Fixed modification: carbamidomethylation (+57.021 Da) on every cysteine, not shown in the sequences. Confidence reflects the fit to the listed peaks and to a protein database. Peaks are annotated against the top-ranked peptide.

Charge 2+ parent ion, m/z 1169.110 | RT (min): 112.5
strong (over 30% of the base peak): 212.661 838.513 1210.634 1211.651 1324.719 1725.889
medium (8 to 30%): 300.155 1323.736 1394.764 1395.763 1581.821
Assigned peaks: 838.513: y8, 1210.634: y12, 1323.736: y13, 1394.764: y14, 300.155: b3, 1395.763: y14 M+1
Proposed peptides: {"ALDALEGSWAIGDEAPVTGPIVR": "60%", "none of these": "40%"}
Precursor neutral mass: 2336.205 Da

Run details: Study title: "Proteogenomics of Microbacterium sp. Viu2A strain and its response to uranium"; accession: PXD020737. Sample species: Microbacterium sp. The sample: strain: Viu2A. Protease used: trypsin. Instrument used: Q Exactive HF.